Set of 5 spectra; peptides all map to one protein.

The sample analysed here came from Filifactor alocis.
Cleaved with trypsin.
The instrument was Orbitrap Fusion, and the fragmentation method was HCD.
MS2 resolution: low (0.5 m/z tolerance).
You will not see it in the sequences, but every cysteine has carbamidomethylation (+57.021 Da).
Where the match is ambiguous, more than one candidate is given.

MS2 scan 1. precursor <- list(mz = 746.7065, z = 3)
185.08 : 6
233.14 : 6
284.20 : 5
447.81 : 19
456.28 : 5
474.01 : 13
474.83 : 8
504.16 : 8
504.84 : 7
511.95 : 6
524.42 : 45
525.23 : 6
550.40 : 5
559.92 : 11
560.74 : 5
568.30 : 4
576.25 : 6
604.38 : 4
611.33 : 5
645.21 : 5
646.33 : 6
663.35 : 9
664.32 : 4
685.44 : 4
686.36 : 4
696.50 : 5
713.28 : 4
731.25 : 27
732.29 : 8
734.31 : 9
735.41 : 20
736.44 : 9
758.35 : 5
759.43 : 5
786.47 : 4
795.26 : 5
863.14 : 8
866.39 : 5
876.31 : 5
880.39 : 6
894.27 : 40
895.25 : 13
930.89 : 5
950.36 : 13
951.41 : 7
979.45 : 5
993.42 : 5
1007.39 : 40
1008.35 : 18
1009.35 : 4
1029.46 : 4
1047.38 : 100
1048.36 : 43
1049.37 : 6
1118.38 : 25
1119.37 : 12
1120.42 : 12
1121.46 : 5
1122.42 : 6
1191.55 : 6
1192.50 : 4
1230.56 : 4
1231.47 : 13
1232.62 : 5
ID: HSIETYYIIAPSEASSNLSR (confidence 99%)
Assignments: 576.25 = y5; 663.35 = y6 +S; 734.31 = y7 +A; 950.36 = y9 +SE; 1047.38 = y10 +P; 524.42 = y10²⁺; 1118.38 = y11 +A; 559.92 = y11²⁺; 1231.47 = y12 +I; 568.30 = b5; 731.25 = b6 +Y; 894.27 = b7 +Y; 447.81 = b7²⁺; 504.16 = b8²⁺ +I; 1120.42 = b9 +I; 1191.55 = b10 +A; 713.28 = b6-H2O; 876.31 = b7-H2O; 1007.39 = b8 or y18²⁺; 664.32 = y6 13C; 732.29 = b6 13C; 895.25 = b7 13C; 951.41 = y9 13C; 1048.36 = y10 13C; 1119.37 = y11 13C; 1121.46 = b9 13C; 1192.50 = b10 13C; 1232.62 = y12 13C

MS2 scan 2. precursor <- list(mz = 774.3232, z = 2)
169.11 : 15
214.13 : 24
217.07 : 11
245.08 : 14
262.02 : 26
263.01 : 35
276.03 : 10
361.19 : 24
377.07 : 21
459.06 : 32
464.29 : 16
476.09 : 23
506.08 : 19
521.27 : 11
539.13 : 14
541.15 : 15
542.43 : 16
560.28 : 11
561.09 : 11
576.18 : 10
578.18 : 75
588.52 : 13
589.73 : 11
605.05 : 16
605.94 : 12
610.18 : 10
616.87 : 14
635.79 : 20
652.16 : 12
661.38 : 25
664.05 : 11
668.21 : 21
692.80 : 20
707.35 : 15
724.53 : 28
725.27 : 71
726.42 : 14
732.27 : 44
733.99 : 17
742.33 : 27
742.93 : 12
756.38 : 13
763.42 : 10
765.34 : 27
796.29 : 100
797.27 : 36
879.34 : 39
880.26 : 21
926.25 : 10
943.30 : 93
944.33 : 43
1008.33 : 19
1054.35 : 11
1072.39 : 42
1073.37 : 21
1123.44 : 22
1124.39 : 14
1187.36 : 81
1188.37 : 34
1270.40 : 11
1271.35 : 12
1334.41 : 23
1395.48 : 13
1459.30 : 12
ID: VNM(+15.99)DEFAM(+15.99)GGSTEK (confidence 99%)
Assignments: 276.03 = y2 +EK; 377.07 = y3 +T; 464.29 = y4 +S; 521.27 = y5 +G; 578.18 = y6 +G; 725.27 = y7 +M(+15.99); 796.29 = y8 +A; 943.30 = y9 +F; 1072.39 = y10 +E; 1187.36 = y11 +D; 1334.41 = y12 +M(+15.99); 214.13 = b2 +VN; 361.19 = b3 +M(+15.99); 476.09 = b4 +D; 605.05 = b5 +E; 560.28 = y6-H2O; 1054.35 = y10-H2O; 459.06 = b4-NH3; 765.34 = prec-H2O²⁺; 726.42 = y7 13C; 797.27 = y8 13C; 944.33 = y9 13C; 1073.37 = y10 13C; 1188.37 = y11 13C

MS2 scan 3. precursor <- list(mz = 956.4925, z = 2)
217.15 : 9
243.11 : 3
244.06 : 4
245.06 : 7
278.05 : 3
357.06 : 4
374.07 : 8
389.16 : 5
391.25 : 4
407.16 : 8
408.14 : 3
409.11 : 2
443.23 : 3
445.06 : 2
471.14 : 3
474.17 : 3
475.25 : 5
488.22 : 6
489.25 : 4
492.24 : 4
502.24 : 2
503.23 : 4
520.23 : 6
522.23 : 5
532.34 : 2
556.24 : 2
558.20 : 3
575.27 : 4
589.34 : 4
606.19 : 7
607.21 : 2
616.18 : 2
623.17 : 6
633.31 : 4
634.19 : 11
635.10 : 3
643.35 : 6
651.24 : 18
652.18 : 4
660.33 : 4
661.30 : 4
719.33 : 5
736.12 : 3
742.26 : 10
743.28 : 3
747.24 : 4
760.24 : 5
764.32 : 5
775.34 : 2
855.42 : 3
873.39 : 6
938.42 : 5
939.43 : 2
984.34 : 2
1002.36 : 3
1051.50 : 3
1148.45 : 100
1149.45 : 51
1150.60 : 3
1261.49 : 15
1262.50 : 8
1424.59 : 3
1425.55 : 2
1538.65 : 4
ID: MLENYIPIYDATVIEK (confidence 99%)
Assignments: 389.16 = y3 +IEK; 589.34 = y5 +TV; 660.33 = y6 +A; 775.34 = y7 +D; 938.42 = y8 +Y; 1051.50 = y9 +I; 1148.45 = y10 +P; 1261.49 = y11 +I; 1538.65 = y13 +NY; 245.06 = b2 +ML; 374.07 = b3 +E; 651.24 = b5 +NY; 764.32 = b6 +I; 1424.59 = b12; 643.35 = y6-NH3; 471.14 = b4-NH3; 633.31 = b5-H2O; 634.19 = b5-NH3; 747.24 = b6-NH3; 217.15 = a2; 623.17 = a5; 635.10 = b5-NH3 13C; 652.18 = b5 13C; 939.43 = y8 13C; 1149.45 = y10 13C; 1262.50 = y11 13C; 1425.55 = b12 13C

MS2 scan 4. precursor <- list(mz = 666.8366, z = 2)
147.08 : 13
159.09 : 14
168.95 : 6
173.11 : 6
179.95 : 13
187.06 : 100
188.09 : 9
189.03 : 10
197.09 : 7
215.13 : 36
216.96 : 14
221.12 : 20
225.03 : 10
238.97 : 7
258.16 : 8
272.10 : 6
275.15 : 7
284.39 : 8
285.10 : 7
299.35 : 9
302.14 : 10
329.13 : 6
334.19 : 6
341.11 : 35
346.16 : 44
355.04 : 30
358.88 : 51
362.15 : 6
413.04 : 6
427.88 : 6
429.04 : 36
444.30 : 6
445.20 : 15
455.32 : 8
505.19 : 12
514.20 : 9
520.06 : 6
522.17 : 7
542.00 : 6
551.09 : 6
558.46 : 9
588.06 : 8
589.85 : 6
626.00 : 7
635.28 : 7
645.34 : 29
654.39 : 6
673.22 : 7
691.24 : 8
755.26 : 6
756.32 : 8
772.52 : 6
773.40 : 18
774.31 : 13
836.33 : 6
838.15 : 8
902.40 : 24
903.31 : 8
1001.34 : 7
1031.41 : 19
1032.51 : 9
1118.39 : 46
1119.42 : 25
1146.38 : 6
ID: DVSEEQSLVAQK (confidence 99%)
Assignments: 147.08 = y1 +K; 275.15 = y2 +Q; 346.16 = y3 +A; 445.20 = y4 +V; 558.46 = y5 +L; 645.34 = y6 +S; 773.40 = y7 +Q; 902.40 = y8 +E; 1031.41 = y9 +E; 1118.39 = y10 +S; 215.13 = b2 +DV; 302.14 = b3 +S; 258.16 = y2-NH3; 329.13 = y3-NH3; 756.32 = y7-NH3; 197.09 = b2-H2O; 285.10 = b3-NH3; 413.04 = b4-H2O; 187.06 = a2; 903.31 = y8 13C; 1032.51 = y9 13C; 1119.42 = y10 13C

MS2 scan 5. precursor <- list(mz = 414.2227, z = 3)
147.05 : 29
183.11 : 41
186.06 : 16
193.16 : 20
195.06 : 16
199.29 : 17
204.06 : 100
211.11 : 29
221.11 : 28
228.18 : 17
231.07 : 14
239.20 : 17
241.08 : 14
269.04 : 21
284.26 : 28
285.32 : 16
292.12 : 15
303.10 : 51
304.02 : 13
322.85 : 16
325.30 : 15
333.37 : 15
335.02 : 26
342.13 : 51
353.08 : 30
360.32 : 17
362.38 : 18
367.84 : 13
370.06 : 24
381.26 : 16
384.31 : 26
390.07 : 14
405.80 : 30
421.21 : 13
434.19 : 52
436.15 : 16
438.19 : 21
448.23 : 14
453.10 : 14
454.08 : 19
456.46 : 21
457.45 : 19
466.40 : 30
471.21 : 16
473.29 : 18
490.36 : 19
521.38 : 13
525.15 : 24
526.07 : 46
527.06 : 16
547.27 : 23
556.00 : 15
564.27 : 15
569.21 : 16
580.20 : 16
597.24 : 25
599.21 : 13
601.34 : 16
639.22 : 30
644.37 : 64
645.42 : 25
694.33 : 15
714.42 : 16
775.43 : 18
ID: LNTHMPIMVGK (confidence 99%)
Assignments: 147.05 = y1 +K; 204.06 = y2 +G; 303.10 = y3 +V; 434.19 = y4 +M; 547.27 = y5 +I; 644.37 = y6 +P; 322.85 = y6²⁺; 775.43 = y7 +M; 564.27 = y10²⁺ +NTH; 228.18 = b2 +LN; 597.24 = b5 +THM; 694.33 = b6 +P; 186.06 = y2-H2O; 645.42 = y6 13C

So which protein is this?
Glutamyl-tRNA(Gln) amidotransferase subunit A (gatA, D6GSC2).

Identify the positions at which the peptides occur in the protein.
DVSEEQSLVAQK (49-60), MLENYIPIYDATVIEK (94-109), LNTHMPIMVGK (110-120), VNMDEFAMGGSTEK (121-134), HSIETYYIIAPSEASSNLSR (303-322).

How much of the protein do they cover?
The protein has 485 residues and they cover 73 of them (15%).